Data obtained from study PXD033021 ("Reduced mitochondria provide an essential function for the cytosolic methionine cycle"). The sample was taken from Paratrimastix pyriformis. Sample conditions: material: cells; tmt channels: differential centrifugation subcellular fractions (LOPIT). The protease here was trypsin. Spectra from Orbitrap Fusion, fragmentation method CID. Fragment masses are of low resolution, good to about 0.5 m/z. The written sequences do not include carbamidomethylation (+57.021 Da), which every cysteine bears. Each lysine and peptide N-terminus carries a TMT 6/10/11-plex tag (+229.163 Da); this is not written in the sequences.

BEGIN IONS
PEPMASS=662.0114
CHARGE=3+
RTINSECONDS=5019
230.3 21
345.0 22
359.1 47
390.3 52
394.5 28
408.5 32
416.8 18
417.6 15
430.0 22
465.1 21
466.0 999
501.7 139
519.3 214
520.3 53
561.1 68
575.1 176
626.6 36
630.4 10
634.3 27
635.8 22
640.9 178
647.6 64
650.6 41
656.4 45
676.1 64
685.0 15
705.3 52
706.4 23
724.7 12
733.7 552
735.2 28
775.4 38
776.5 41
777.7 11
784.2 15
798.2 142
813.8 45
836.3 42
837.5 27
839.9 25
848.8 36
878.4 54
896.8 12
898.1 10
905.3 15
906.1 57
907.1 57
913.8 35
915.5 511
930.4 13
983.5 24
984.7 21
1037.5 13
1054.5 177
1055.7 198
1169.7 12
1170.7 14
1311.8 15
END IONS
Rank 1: EKVDAFMADETNR [0.99]
Molecular formula: C79[13C]8H140N20[15N]2O28S; Calculated mass: 1983.0137 Da; Protein match: Ubiquitinconjugating enzyme subfamily protein (PAPYR_6789, A0ABQ8UK41); Position in protein: 356-368; Residues whose order the peaks leave open: E1-V3, T11-R13
Assigned peaks: y3 at 390.3 | y4 at 519.3 | y5 at 634.3 | y6 at 705.3 | y7 at 836.3 | y8 at 983.5 | y9 at 1054.5 | b3(2+) at 408.5 | b4(2+) at 466.0 | b5(2+) at 501.7 | b6(2+) at 575.1 | b7(2+) at 640.9 | b8(2+) at 676.1 | b9(2+) at 733.7 | b10(2+) at 798.2 | y4 13C at 520.3 | y6 13C at 706.4 | y7 13C at 837.5